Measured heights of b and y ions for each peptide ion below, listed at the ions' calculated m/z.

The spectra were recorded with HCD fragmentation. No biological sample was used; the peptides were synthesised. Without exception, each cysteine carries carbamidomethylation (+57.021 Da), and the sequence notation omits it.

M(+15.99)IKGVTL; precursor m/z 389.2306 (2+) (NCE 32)
132.102	999	y_1
233.150	430	y_2
261.127	200	b_2
323.683	50	b_6^2
389.222	100	b_3
446.243	250	b_4
545.312	689	b_5
630.419	50	y_6
646.359	360	b_6

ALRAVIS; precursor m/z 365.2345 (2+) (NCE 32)
106.050	330	y_1
185.128	30	b_2
219.134	40	y_2
341.230	150	b_3
412.267	290	b_4
511.335	999	b_5
545.341	30	y_5
624.419	140	b_6
658.425	10	y_6

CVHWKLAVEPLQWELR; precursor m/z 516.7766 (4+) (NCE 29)
175.119	100	y_1
260.106	40	b_2
288.203	300	y_2
302.166	50	y_4^2
366.195	40	y_5^2
375.195	40	b_9^3
397.165	90	b_3
407.546	90	b_10^3
417.246	270	y_3
448.234	50	b_7^2
497.768	90	b_8^2
562.289	480	b_9^2
583.245	40	b_4
585.319	10	y_9^2
603.325	999	y_4
610.816	460	b_10^2
667.358	170	b_11^2
711.340	10	b_5
731.383	450	y_5
895.461	40	b_7
994.529	20	b_8
1123.572	60	b_9

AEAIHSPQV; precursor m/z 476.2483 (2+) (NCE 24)
118.086	300	y_1
201.087	999	b_2
246.145	40	y_2
272.124	190	b_3
343.198	110	y_3
353.680	50	b_7^2
376.208	50	y_7^2
385.208	30	b_4
417.709	709	b_8^2
430.230	90	y_4
440.730	50	y_8^2
522.267	100	b_5
567.289	110	y_5
609.299	150	b_6
680.373	130	y_6
706.352	90	b_7
751.410	869	y_7
834.410	669	b_8
880.452	50	y_8

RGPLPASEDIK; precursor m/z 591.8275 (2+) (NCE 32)
147.113	340	y_1
260.197	480	y_2
261.163	20	b_5^2
375.224	50	y_3
424.267	180	b_4
462.233	20	b_9^2
591.298	40	y_5
679.389	50	b_7
759.388	50	y_7
808.431	70	b_8
923.458	999	b_9
1026.547	10	y_10
1036.542	110	b_10

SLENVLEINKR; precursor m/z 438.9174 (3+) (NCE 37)
175.119	400	y_1
201.123	250	b_2
265.674	20	y_4^2
303.214	100	y_2
330.195	40	y_5^2
386.737	130	y_6^2
417.257	270	y_3
436.272	40	y_7^2
444.209	20	b_4
493.293	20	y_8^2
530.341	619	y_4
543.277	20	b_5
557.814	20	y_9^2
659.383	999	y_5
772.468	979	y_6
871.536	190	y_7
985.579	40	y_8